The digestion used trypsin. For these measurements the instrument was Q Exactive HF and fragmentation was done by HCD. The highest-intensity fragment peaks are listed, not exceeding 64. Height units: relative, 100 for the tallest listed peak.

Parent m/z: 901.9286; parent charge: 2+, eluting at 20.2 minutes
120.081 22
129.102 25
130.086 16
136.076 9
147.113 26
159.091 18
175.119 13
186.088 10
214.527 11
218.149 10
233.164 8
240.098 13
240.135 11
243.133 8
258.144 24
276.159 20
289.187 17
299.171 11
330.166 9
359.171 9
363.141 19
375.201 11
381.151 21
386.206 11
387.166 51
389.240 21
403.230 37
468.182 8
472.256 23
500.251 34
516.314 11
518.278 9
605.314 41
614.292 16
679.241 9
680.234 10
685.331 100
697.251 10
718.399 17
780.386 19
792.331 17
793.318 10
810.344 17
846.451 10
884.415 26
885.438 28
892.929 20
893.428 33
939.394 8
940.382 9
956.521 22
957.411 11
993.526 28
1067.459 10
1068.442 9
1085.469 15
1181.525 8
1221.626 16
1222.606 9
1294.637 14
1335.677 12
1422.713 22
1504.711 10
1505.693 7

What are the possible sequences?
ENHSDNIFQISEIEK (confident)

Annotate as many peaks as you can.
ion	m/z
immonium F	120.081
y1-H2O	129.102
y1-NH3	130.086
y1	147.113
int. EI	243.133
y2-H2O	258.144
y2	276.159
int. ISE	330.166
b3-H2O	363.141
int. NIF	375.201
b3	381.151
y3	389.240
b4	468.182
y4	518.278
y5	605.314
b6-H2O	679.241
b6-NH3	680.234
b6	697.251
y6	718.399
y13++	780.386
b7-H2O	792.331
b7-NH3	793.318
b7	810.344
y7	846.451
precursor-H2O++	892.929
precursor-NH3++	893.428
b8-H2O	939.394
b8-NH3	940.382
b8	957.411
y8	993.526
b9-H2O	1067.459
b9-NH3	1068.442
b9	1085.469
b10-NH3	1181.525
y11	1335.677
y12	1422.713

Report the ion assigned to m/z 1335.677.
The m/z 1335.677 peak is y11, meaning the last 11 residues (DNIFQISEIEK), charge 1+.

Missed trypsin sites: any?
Missed sites: 0.

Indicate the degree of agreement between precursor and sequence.
The m/z should be 901.9314 in theory, so the error is -3.1 ppm.

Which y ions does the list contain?
y1, y2, y3, y4, y5, y6, y7, y8, y11, y12 and y13.